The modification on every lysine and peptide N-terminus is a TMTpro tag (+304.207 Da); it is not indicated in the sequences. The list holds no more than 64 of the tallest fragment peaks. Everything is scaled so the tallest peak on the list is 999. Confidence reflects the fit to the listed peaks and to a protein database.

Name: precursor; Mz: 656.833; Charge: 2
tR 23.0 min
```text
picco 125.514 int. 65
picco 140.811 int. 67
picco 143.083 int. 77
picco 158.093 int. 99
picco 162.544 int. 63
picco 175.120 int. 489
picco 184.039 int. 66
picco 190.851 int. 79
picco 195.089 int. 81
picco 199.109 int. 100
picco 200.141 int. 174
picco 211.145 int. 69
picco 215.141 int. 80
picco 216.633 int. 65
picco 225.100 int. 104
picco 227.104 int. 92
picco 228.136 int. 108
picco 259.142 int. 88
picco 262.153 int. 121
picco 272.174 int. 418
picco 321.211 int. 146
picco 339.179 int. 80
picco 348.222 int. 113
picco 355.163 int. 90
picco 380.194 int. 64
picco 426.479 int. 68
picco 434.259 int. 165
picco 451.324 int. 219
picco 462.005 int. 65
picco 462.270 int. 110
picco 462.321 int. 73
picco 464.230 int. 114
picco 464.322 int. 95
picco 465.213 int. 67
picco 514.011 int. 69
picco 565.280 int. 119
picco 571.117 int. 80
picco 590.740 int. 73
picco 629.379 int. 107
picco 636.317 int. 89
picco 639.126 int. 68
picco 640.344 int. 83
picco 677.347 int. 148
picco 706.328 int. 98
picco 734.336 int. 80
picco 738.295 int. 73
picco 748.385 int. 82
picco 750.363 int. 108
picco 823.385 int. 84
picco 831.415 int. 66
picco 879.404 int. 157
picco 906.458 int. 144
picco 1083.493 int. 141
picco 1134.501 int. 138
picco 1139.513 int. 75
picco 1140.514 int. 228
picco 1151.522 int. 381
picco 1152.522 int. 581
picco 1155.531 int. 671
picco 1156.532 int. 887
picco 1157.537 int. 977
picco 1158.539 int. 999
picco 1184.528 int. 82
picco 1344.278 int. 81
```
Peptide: EENATGMTR [very high]
Molecular formula: C46[13C]7H90N14[15N]2O20S | Theoretical neutral mass: 1311.6414 Da | Intensity explained: 17% | Backbone bonds with an ion: 7 of 8 | Neutral mass: 1311.651 Da | Order not fixed by the main ion series: M7-T8
Peaks accounted for: y1+ 175.120; y4+ 464.230; y5+ 565.280; y6+ 636.317; y7+ 750.363; y8+ 879.404; b1+ 434.259; b3+ 677.347; b4+ 748.385; b6+ 906.458; y1-NH3+ 158.093; y2-NH3+ 259.142; b5-H2O+ 831.415

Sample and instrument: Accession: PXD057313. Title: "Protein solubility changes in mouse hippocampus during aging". Derived from Mus musculus. Conditions of this sample: run type: fraction series; material: hippocampus; fraction: 11. Protein digestion was performed with trypsin. MS instrument: Orbitrap Exploris 480 | fragmentation: HCD.